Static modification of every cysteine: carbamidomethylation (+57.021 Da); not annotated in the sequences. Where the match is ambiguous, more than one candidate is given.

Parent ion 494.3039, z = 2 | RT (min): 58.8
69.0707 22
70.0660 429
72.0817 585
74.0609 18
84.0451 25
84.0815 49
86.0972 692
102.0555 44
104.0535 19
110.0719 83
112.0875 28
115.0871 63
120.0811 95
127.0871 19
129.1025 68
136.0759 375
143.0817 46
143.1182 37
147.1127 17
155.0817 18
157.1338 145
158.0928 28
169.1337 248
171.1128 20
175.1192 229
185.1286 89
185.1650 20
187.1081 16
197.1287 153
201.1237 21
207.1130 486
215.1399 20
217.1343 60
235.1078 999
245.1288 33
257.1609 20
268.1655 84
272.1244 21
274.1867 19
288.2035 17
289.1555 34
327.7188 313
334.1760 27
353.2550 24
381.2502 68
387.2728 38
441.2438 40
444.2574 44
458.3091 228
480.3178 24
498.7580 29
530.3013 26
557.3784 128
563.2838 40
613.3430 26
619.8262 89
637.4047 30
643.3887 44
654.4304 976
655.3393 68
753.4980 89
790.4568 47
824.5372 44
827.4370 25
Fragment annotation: {"175.1192": "y1+ +R", "274.1867": "y2+ +V", "387.2728": "y3+ +L", "458.3091": "y4+ +A", "557.3784": "y5+ +V", "654.4304": "y6+ +P", "327.7188": "y6++", "753.4980": "y7+ +V", "824.5372": "y8+ +A", "235.1078": "b2+ +YA", "334.1760": "b3+ +V", "530.3013": "b5+ +PV", "158.0928": "y1-NH3+", "257.1609": "y2-NH3+", "637.4047": "y6-NH3+", "207.1130": "a2+", "143.1182": "int(AV-CO)", "157.1338": "int(AL-CO)", "169.1337": "int(VP-CO)", "171.1128": "int(AV)", "185.1286": "int(AL)", "197.1287": "int(VP)", "268.1655": "int(AVP)", "381.2502": "int(PVAL)", "480.3178": "int(PVALV)", "70.0660": "P immonium", "72.0817": "V immonium", "86.0972": "L/I immonium", "112.0875": "R-NH3 immonium", "136.0759": "Y immonium"}
Best hit: YAVPVALVR (99%)
Modifications: none; Mass error: +2.0 ppm; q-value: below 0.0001; Protein match: Uncharacterized protein (MXAN_2602, Q1D952); Location: 121-129; Species: Myxococcus xanthus; Observed mass: 986.593 Da

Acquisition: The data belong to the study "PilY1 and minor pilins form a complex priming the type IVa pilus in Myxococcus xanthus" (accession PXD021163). In terms of species, the sample is from Myxococcus xanthus DK 1622. Conditions of this sample: strain: DK1622 derivative. The proteins underwent trypsin digestion. Note that the instrument was Q Exactive.